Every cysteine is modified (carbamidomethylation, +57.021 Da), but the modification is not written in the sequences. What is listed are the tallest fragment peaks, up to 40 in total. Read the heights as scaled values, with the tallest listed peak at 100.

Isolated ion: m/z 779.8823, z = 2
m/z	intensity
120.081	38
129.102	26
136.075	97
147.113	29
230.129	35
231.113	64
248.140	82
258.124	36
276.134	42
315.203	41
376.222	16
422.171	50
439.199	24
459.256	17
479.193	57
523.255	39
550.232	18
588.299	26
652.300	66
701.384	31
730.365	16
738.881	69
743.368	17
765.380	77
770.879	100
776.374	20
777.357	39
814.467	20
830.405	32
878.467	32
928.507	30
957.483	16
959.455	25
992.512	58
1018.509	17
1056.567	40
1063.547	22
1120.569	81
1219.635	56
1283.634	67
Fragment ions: 147.113 is y1 | 376.222 is y3 | 523.255 is y4 | 652.300 is y5 | 765.380 is y6 | 878.467 is y7 | 992.512 is y8 | 1063.547 is y9 | 1120.569 is y10 | 1283.634 is y11 | 276.134 is b2 | 439.199 is b3 | 129.102 is y1-18 | 459.256 is y4-64 | 588.299 is y5-64 | 701.384 is y6-64 | 814.467 is y7-64 | 928.507 is y8-64 | 1056.567 is y10-64 | 1219.635 is y11-64 | 258.124 is b2-18 | 422.171 is b3-17 | 479.193 is b4-17 | 550.232 is b5-17 | 776.374 is b7-18 | 777.357 is b7-17 | 1018.509 is b9-18 | 248.140 is a2 | 770.879 is prec-18^2 | 120.081 is Imm-F | 136.075 is Imm-Y
Best candidate: QFYGANLLEM(+15.99)QTK
ID confidence: 0.99
Formula: C69H107N17O22S
Calculated mass: 1557.7497 Da
Explained intensity: 81%
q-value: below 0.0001
Protein match: peptidylprolyl isomerase (KIW84_020261, A0A9D5B8B1)
Taxon: Pisum sativum
Neutral mass: 1557.750 Da
Order taken from the database: Q1-F2, Q11-T12

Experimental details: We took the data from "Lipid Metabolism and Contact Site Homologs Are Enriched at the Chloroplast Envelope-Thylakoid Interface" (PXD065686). In terms of species, the sample is from Lathyrus oleraceus. Sample details: material: chloroplast membrane fraction; extract: sucrose gradient membrane fraction, in-gel tryptic digest. Protease used: trypsin. Mass spectrometer used: Orbitrap Eclipse.